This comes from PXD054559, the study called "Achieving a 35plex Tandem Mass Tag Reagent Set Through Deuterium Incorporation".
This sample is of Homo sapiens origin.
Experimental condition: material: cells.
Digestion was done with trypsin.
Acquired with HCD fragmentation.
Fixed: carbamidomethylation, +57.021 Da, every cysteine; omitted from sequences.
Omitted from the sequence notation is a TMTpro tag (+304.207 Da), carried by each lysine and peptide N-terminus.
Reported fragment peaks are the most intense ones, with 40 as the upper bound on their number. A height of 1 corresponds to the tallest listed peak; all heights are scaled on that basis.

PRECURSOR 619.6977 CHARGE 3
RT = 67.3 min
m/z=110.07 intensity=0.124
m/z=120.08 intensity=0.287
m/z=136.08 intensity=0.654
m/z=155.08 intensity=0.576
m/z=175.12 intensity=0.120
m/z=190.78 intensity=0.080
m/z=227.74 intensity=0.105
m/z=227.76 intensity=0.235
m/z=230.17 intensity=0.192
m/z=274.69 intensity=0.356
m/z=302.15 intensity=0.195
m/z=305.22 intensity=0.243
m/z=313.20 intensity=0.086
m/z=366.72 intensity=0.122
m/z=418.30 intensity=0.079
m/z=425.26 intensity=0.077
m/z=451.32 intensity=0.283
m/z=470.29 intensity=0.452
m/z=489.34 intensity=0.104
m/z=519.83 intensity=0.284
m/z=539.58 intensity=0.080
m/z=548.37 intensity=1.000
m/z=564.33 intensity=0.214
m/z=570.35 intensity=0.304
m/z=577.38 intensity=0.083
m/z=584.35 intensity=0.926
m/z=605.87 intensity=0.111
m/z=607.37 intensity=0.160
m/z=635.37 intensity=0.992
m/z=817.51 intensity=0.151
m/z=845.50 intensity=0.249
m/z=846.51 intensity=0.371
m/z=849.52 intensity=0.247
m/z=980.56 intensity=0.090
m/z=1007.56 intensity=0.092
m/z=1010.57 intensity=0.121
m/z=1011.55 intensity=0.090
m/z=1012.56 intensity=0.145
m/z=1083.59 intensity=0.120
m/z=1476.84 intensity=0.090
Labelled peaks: F immonium = 120.08; Y immonium = 136.08; internal PG = 155.08; y2^2 = 274.69; internal PGF = 302.15; y5^2 = 425.26; y1 = 451.32; y2 = 548.37; b3 = 564.33; a4 = 607.37; b4 = 635.37; a6 = 817.51; b6 = 845.50; y5 = 849.52; y6 = 1012.56
Peptide call: TTGAPIYPGFPK (firm)
Precursor mass error: +1.1 ppm; Explained intensity: 54%; Bonds covered: 6 of 11; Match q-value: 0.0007; Organism: Homo sapiens; Measured neutral mass: 1856.071 Da; Order taken from the database: T1-G3, P5-I6, P8-F10